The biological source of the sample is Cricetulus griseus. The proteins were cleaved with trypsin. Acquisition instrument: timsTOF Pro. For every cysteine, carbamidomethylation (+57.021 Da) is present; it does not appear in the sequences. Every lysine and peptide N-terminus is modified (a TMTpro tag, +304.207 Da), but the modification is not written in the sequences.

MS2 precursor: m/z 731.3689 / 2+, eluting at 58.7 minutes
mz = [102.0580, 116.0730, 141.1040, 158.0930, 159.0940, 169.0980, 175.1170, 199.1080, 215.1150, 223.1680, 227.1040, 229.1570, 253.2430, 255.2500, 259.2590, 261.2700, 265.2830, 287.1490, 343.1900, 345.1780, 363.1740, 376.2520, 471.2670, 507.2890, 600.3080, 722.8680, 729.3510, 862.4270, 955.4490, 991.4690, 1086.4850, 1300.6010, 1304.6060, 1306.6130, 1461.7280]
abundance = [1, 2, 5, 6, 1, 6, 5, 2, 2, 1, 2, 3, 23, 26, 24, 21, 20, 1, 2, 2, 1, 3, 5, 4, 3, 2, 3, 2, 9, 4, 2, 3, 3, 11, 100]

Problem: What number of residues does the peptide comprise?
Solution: A total of 11 residues.

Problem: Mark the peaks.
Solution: {"y1-NH3": 158.0930, "y1": 175.1170, "y2-NH3": 215.1150, "b1": 376.2520, "y5": 471.2670, "b2": 507.2890, "y6": 600.3080, "y7": 729.3510, "b5": 862.4270, "y9": 955.4490, "b6": 991.4690, "y10": 1086.4850, "p": 1461.7280}

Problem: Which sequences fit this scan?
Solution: AMPEEEPAAGR - near certain, 99%

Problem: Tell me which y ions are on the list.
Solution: y1, y5, y6, y7, y9 and y10.